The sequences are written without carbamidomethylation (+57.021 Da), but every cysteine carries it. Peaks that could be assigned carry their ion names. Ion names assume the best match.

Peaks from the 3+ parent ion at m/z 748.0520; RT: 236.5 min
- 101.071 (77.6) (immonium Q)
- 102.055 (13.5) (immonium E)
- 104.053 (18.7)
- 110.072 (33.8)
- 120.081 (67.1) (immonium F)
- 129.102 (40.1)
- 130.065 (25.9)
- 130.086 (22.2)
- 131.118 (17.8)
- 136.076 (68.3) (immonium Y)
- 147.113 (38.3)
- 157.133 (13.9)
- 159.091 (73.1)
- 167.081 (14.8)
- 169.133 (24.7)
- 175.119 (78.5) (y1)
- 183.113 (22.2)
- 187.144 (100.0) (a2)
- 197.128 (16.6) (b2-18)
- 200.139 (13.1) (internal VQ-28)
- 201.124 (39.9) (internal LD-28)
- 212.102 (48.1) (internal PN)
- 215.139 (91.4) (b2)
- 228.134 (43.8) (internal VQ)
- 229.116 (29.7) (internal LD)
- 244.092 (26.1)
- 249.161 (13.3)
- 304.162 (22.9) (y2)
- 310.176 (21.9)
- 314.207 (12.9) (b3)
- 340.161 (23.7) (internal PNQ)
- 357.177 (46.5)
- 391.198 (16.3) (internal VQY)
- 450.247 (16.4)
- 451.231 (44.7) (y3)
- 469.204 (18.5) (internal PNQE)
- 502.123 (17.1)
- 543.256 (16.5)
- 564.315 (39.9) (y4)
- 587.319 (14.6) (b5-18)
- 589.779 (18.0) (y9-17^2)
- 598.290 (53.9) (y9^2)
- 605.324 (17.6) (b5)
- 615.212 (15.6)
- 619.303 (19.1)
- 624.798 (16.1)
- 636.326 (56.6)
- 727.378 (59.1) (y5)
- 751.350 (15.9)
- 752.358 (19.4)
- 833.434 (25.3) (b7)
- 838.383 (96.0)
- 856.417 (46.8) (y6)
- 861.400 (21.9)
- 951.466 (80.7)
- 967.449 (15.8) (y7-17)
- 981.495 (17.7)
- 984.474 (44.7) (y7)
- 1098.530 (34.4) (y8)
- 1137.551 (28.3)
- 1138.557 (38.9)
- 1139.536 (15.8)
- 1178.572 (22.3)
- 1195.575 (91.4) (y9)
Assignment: TIVQYLDLTPNQEYLFER
Confidence in the match: 99%
Runners-up: -
PTMs: none
Error: +1.1 ppm
Share of listed intensity explained: 57%
Protein's organism: Homo sapiens

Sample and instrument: The sample analysed here came from Homo sapiens. Conditions of this sample: material: ejaculated spermatozoa. Ion dissociation was performed by HCD.